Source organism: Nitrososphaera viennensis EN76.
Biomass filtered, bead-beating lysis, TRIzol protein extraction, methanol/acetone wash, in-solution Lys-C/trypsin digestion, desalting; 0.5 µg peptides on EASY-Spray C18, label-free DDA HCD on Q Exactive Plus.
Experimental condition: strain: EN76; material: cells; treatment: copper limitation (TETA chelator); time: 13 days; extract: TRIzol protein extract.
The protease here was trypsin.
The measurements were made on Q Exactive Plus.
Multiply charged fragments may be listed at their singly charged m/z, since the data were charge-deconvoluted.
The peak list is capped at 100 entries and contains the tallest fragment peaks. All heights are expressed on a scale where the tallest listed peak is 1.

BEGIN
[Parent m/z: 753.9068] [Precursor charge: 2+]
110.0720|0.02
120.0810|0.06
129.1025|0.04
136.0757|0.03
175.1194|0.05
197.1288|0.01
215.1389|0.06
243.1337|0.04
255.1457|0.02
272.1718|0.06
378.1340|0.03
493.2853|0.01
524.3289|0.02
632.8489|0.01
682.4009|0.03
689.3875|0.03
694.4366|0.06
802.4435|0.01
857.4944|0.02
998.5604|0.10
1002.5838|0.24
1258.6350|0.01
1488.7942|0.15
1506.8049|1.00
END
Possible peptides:
1) ELFDQYGIRIPR - fairly confident
Modifications: none | Chemical formula: C69H107N19O19 | Monoisotopic mass: 1505.7991 Da | Precursor mass error: -0.0 ppm | Share of listed intensity explained: 81% | Cleavages seen: 5 of 11 | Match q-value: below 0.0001 | Protein: Succinyl-CoA ligase (ADP-forming) beta subunit (sucC, A0A060HDX2) | Position in protein: 15-26 | Taxon: Nitrososphaera viennensis | Precursor neutral mass: 1505.799 Da | Stretches of unproven order: F3-D4, Q5-I10
Annotation: 120.0810 Imm-F; 136.0757 Imm-Y; 175.1194 y(1); 215.1389 a(2); 243.1337 b(2); 255.1457 y(2)-NH3; 272.1718 y(2); 493.2853 y(8)-NH3²⁺; 524.3289 y(4)-NH3; 632.8489 y(10)²⁺; 689.3875 y(11)²⁺; 694.4366 y(6)-NH3; 857.4944 y(7)-NH3; 1002.5838 y(8); 1506.8049 precursor